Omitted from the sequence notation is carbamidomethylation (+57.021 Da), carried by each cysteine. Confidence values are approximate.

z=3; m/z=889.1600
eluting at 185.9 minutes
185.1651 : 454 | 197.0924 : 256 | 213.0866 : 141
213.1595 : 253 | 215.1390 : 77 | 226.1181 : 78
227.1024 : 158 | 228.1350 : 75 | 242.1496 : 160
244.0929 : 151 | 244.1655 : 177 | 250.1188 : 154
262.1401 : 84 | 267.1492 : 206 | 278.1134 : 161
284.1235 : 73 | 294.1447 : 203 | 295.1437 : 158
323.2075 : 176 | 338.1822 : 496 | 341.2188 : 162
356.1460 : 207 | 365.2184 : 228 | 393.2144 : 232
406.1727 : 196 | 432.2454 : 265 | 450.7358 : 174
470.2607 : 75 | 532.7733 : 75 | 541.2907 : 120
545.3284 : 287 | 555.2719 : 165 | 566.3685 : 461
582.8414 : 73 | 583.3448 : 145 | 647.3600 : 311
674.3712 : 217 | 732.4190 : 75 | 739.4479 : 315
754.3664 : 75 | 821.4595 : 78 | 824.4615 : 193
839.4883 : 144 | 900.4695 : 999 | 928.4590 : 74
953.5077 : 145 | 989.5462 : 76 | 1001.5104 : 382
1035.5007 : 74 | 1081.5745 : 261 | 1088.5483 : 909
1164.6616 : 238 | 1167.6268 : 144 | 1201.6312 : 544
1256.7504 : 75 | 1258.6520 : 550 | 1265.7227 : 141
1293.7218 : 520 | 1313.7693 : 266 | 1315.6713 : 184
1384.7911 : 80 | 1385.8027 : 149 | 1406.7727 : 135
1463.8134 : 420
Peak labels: 262.1401 -> y2 +DK | 432.2454 -> y4 +GL | 545.3284 -> y5 +L | 674.3712 -> y6 +E | 900.4695 -> y8 +PE | 450.7358 -> y8^2 | 1001.5104 -> y9 +T | 1088.5483 -> y10 +S | 1201.6312 -> y11 +I | 1258.6520 -> y12 +G | 213.1595 -> b2 +VI | 341.2188 -> b3 +Q | 470.2607 -> b4 +E | 583.3448 -> b5 +L | 739.4479 -> b6 +R | 1164.6616 -> b10 | 582.8414 -> b10^2 | 1293.7218 -> b11 +E | 647.3600 -> b11^2 | 1463.8134 -> b13 +LG | 732.4190 -> b13^2 | 323.2075 -> b3-18 | 185.1651 -> a2 | 1265.7227 -> a11 | 215.1390 -> internal TL | 227.1024 -> internal PE | 228.1350 -> internal LN | 242.1496 -> internal IQ | 244.0929 -> internal NE | 356.1460 -> internal PEE
Candidate: VIQELRPTLNELGISTPEELGLDK picked at isotope +1
Confidence: 0.90
Theoretical neutral mass: 2663.4382 Da
Matched intensity: 60%
Protein match: Cytochrome c oxidase subunit 5A, mitochondrial (COX5A, P20674)
Location: 126-149
Species: Homo sapiens

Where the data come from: In terms of species, the sample is from Homo sapiens. Sample conditions: material: colon mucosa biopsy (sigmoid); clinical group: healthy control; method: nanoLC C18, Q Exactive Plus, positive DDA, label-free. Fragmented using HCD.